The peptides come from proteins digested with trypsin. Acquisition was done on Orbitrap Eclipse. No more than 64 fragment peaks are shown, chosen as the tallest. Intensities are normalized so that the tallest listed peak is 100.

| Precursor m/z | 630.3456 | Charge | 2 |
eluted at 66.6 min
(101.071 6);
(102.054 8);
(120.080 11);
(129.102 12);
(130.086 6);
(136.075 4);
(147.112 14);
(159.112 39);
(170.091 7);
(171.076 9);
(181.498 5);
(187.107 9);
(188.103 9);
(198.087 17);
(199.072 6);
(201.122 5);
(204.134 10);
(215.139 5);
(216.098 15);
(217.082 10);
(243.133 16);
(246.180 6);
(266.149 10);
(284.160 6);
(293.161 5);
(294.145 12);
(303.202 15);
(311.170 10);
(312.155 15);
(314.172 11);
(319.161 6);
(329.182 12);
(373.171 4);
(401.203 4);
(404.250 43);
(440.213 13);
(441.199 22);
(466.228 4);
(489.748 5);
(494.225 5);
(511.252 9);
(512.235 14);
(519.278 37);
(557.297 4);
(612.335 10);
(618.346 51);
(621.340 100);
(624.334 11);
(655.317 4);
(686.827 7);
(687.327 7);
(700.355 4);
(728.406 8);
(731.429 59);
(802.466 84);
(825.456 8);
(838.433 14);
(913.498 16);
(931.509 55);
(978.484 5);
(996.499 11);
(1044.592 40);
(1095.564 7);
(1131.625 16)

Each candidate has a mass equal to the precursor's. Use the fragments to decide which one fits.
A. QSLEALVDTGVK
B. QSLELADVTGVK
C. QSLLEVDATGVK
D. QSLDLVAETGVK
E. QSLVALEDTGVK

Candidate A: QSLEALVDTGVK. Matched b and y fragment ions: 13 for A, 11 for B, 9 for C, 10 for D and 10 for E.

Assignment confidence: very high, 99%
Matched peaks: 101.071 -> a_1; 102.054 -> imm. E; 129.102 -> y_1-H2O; 130.086 -> y_1-NH3; 147.112 -> y_1; 188.103 -> a_2; 198.087 -> b_2-H2O; 199.072 -> b_2-NH3; 201.122 -> int SL; 215.139 -> int LE-CO; 216.098 -> b_2; 217.082 -> int DT; 243.133 -> int LE; 246.180 -> y_2; 303.202 -> y_3; 311.170 -> b_3-H2O; 312.155 -> b_3-NH3; 314.172 -> int LEA; 329.182 -> b_3; 373.171 -> int VDTG; 401.203 -> int SLEA; 404.250 -> y_4; 440.213 -> b_4-H2O; 441.199 -> b_4-NH3; 511.252 -> b_5-H2O; 512.235 -> b_5-NH3; 519.278 -> y_5; 618.346 -> y_6; 621.340 -> p-H2O^2; 624.334 -> b_6-H2O; 731.429 -> y_7; 802.466 -> y_8; 838.433 -> b_8-H2O; 913.498 -> y_9-H2O; 931.509 -> y_9; 996.499 -> b_10-H2O; 1044.592 -> y_10; 1095.564 -> b_11-H2O; 1131.625 -> y_11